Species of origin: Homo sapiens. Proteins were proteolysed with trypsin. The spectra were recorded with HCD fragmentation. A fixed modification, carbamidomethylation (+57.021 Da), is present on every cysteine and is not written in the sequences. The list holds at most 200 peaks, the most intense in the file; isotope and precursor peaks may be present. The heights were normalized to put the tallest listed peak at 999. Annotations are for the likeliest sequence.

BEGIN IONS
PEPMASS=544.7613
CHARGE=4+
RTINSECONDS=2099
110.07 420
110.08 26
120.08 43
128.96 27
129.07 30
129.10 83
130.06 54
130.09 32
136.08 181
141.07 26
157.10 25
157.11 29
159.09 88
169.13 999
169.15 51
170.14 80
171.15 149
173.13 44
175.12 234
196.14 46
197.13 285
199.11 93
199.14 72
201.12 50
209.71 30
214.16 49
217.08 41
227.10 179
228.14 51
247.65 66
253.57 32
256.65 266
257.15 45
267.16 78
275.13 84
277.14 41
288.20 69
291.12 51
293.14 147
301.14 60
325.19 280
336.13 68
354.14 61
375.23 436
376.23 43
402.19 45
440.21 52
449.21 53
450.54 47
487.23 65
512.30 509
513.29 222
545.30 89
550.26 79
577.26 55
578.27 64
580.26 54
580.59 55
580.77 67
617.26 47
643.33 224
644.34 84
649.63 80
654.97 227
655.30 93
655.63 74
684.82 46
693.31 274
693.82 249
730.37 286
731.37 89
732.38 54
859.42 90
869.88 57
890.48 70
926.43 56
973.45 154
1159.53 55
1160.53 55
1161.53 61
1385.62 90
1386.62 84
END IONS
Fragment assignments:
mz,ion
175.12,y1
288.20,y2
375.23,y3
512.30,y4
256.65,y4^2
643.33,y5
730.37,y6
859.42,y7
973.45,y8
487.23,y8^2
1159.53,y9
580.26,y9^2
1385.62,y11
693.31,y11^2
869.88,y14^2
926.43,y15^2
197.13,b2
325.19,b3
247.65,y4-18^2
169.13,a2
173.13,int LS-28
199.11,int PE-28
201.12,int LS
217.08,int SE
227.10,int PE
228.14,int VQ
336.13,int SEH-18
354.14,int SEH
110.07,H immonium
159.09,W immonium
170.14,a2 iso1
257.15,y4^2 iso1
376.23,y3 iso1
513.29,y4 iso1
580.77,y9^2 iso1
644.34,y5 iso1
693.82,y11^2 iso1
731.37,y6 iso1
732.38,y6 iso2
1160.53,y9 iso1
1161.53,y9 iso2
1386.62,y11 iso1
Top hit: PVQLSEHPEWNESMHSLR (99%)
Mods: none
Error: -0.3 ppm
Backbone bonds with an ion: 13 of 17
Protein's organism: Homo sapiens